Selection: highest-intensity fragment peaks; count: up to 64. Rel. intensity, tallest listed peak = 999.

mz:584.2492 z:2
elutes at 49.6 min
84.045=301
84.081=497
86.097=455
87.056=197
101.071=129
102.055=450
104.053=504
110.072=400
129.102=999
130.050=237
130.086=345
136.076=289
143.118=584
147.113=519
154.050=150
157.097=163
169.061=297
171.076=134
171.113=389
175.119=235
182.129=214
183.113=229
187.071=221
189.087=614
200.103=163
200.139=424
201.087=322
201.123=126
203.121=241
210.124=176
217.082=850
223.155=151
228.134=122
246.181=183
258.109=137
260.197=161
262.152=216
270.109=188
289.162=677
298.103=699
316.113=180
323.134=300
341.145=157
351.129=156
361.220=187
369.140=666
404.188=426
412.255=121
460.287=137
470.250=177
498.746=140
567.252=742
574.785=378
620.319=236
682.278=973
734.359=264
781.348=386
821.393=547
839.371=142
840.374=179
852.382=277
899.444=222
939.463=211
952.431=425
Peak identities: y1 +R 175.12; y3 +GG 289.16; y4 +N[Deamidated] 404.19; y5 +Y 567.25; y6 +D 682.28; y7 +V 781.35; y8 +A 852.38; b2 +EG 187.07; b3 +E 316.11; b2-H2O 169.06; b3-H2O 298.10; b4-H2O 369.14; a1 102.06; int(GEA) 258.11; immonium E-H2O 84.05; immonium Y 136.08
Match: EGEAVDYN[Deamidated]GGR, 99%
Chemical formula: C47H70N14O21
Calculated monoisotopic mass: 1166.4840 Da
Precursor error: -0.1 ppm
Explained intensity: 33%
Order taken from the database: E1-G2

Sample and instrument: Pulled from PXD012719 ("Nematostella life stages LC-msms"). The material is from Nematostella vectensis. Digestion: trypsin. MS/MS on Q Exactive, fragmentation by HCD.